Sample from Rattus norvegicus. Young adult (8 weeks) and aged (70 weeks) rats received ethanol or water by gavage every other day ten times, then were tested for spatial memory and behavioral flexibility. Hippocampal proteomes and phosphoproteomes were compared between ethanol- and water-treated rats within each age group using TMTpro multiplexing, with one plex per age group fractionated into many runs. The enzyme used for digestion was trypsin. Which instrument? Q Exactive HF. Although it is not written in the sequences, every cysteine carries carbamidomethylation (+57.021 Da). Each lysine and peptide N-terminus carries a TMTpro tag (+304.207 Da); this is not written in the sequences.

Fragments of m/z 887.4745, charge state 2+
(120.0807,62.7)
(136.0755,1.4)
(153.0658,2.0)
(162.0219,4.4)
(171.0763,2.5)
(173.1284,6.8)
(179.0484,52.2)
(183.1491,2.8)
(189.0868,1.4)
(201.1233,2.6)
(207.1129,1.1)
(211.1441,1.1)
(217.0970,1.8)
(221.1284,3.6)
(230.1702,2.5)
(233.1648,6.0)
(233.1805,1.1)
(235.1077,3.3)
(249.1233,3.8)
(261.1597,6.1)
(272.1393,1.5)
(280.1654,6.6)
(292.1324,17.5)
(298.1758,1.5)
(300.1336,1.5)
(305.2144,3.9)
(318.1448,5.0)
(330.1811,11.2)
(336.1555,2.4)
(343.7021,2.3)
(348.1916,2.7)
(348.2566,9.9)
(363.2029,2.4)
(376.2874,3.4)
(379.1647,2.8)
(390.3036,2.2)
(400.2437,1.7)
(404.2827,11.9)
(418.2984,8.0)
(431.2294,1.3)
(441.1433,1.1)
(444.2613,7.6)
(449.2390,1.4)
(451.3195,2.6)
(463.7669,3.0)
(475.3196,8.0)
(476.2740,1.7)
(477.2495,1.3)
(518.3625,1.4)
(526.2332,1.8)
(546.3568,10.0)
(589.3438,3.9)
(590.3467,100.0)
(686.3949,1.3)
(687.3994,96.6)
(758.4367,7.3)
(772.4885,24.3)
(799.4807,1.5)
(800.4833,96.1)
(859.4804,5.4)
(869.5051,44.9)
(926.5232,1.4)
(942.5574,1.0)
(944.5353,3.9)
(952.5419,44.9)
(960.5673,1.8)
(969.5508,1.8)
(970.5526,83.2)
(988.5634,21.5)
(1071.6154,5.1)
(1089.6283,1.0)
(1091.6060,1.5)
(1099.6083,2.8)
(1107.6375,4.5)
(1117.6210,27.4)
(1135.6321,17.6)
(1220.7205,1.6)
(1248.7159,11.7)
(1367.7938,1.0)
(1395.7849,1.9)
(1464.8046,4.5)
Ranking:
#1 VADPISTFLFSIC (confidence 99%)
PTMs: only the fixed ones | Molecular formula: C76[13C]7H129N15[15N]2O23S | Precursor mass error: +0.1 ppm | Backbone bonds with an ion: 11 of 12 | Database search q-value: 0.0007 | Source protein: Probable proton-coupled zinc antiporter SLC30A3 (Slc30a3, Q6QIX3) | Position in protein: 264-276 | Taxon: Rattus norvegicus | Measured neutral mass: 1772.934 Da | Termini: one end was not made by the enzyme | Residues the ladder does not order: S6-T7
Interpreted peaks:
120.08 → Imm-F
171.08 → internal ST-H2O
173.13 → internal IS-CO
179.05 → y1
183.15 → internal PI-CO
189.09 → internal ST
201.12 → internal IS
207.11 → internal FS-CO
211.14 → internal PI
217.10 → internal FS-H2O
221.13 → internal TF-CO
233.16 → internal FL-CO
235.11 → internal FS
249.12 → internal TF
261.16 → internal FL
280.17 → internal PIS-H2O
292.13 → y2
298.18 → internal PIS
305.21 → tag ion
318.14 → internal STF-H2O
330.18 → internal LFS-H2O
336.16 → internal STF
348.19 → internal LFS
376.29 → a1
379.16 → y3
404.28 → b1
449.24 → internal ISTF
475.32 → b2
526.23 → y4
590.35 → b3
687.40 → b4
772.49 → a5
800.48 → b5
869.51 → b6-H2O
960.57 → a7
970.55 → b7-H2O
988.56 → b7
1107.64 → a8
1117.62 → b8-H2O
1135.63 → b8
1220.72 → a9
1248.72 → b9
1367.79 → a10
1395.78 → b10
1464.80 → b11-H2O